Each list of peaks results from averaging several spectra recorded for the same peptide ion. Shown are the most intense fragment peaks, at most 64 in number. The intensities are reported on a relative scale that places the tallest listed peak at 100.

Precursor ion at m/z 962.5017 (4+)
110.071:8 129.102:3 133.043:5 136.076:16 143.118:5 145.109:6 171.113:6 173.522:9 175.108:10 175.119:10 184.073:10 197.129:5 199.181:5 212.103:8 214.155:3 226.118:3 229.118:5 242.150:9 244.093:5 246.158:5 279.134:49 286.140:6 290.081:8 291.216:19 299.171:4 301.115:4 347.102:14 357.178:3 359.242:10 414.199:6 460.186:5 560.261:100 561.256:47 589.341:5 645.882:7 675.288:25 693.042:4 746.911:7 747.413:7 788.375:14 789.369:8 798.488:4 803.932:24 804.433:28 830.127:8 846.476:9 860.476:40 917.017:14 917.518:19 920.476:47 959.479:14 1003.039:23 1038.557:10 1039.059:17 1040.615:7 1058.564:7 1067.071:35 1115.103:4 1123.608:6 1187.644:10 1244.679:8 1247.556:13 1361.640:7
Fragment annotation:
y4 560.261
y4 isotope 561.256
b14++ 860.476
b19++ 1067.071
b13++ isotope 804.433
y5 675.288
b13++ 803.932
b17++ 1003.039
b15++ isotope 917.518
b18++ isotope 1039.059
int(C(cam)EG) 347.102
y6 788.375
b15++ 917.017
y10 1247.556
b18++ 1038.557
b2 359.242
b21++ 1187.644
y1 175.119
int(LQ) 242.150
immonium H 110.071
int(C(cam)E) 290.081
y6 isotope 789.369
b8 1040.615
b12++ isotope 747.413
b12++ 746.911
b19-NH3++ 1058.564
b10++ 645.882
intact tag 145.109
b20++ 1123.608
int(LG) 171.113
int(LGD) 286.140
int(LC(cam)EG) 460.186
int(LD) 229.118
immonium C(cam) 133.043
int(LG-CO) 143.118
int(GDA) 244.093
b1 246.158
b9++ 589.341
b20-NH3++ 1115.103
int(GDAG) 301.115
b6 798.488
int(GLQ) 299.171
int(LQ-CO) 214.155
int(PQ) 226.118
int(LGDA) 357.178
Likeliest peptide: (itraq4)-TLPTLQELHLSDNLLGDAGLQLLC(cam)EGLLDPQC(cam)R [secure]
Modifications: an iTRAQ 4-plex tag on the N-terminus, carbamidomethylation on C24 and carbamidomethylation on C32
Matched intensity: 72%
Backbone bonds with an ion: 20 of 32
Order taken from the database: P3-Q6, E7-L8, S11-D12, G16-D17, C24-L27, P30-C32

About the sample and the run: Sample organism: Plasmodium falciparum. Fragmentation was done with HCD.